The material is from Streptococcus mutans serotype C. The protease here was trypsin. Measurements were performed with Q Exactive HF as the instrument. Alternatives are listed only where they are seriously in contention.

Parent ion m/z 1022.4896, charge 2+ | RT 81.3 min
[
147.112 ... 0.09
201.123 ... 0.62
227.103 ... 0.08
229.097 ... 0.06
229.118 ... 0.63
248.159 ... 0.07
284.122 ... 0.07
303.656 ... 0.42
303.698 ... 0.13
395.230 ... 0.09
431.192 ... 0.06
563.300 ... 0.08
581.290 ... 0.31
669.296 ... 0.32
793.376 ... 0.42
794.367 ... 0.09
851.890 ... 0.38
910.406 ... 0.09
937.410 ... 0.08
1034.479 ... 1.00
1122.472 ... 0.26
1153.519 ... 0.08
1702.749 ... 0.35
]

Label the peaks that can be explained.
- y1, 147.112
- a2, 201.123
- internal-PE, 227.103
- b2, 229.118
- y2, 248.159
- internal-PEG, 284.122
- y3, 395.230
- internal-PEGF, 431.192
- y5, 581.290
- internal-PEGFTH, 669.296
- y7, 793.376
- y15-H2O++, 794.367
- y16++, 851.890
- y9, 937.410
- y10, 1034.479
- y11-H2O, 1153.519
- y16, 1702.749

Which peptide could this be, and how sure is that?
DLLPEGFTHPGSPN[+0.9840]GEFTK
P(correct): 98%

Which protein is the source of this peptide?
Isoleucine--tRNA ligase (ileS, Q8DVD3), residues 502 to 520.

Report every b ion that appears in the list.
b2.

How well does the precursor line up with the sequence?
The deviation from the calculated m/z of 1022.4865 is +3.0 ppm.

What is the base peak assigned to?
m/z 1034.479 is y10: the last 10 residues (PGSPNGEFTK), charge 1+.